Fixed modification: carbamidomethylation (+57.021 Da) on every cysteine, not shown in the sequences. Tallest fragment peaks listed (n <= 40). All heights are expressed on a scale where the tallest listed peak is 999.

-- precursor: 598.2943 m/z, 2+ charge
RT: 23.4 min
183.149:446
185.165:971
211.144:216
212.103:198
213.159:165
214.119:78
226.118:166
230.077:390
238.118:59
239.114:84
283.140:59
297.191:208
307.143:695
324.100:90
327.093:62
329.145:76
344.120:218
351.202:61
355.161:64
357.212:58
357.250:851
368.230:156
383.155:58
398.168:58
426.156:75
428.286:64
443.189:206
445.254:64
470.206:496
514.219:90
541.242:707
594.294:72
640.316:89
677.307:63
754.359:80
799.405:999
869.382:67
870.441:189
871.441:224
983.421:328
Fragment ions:
307.14  y2 +CK
470.21  y3 +Y
541.24  y4 +A
640.32  y5 +V
754.36  y6 +N
869.38  y7 +D
983.42  y8 +N
213.16  b2 +IV
185.17  a2
214.12  internal VN
230.08  internal ND
324.10  internal YC
329.15  internal VND
344.12  internal NDN
443.19  internal VNDN
Putative peptide: IVNDNVAYCK (99%)
Modifications: only the fixed ones | Theoretical neutral mass: 1194.5703 Da | Error: +3.1 ppm | Intensity explained: 50% | Cleavages seen: 7 of 9 | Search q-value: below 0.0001 | Protein match: Nucleolar RNA binding protein (LMXM_15_1380, E9AQD3) | Protein's organism: Leishmania mexicana | Precursor neutral mass: 1194.574 Da | Order not shown by the fragments: I1-V2, C9-K10

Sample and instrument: The sample material stems from Leishmania mexicana MHOM/GT/2001/U1103. Sample conditions: strain: MHOM/GT/2001/U1103 Cas9 T7; material: flagellar skeletons (axonemes) of promastigotes; genotype: parental (Cas9 T7); extract: detergent- and salt-insoluble flagellar skeleton fraction. Protein cleavage by trypsin. Setup: Q Exactive, HCD.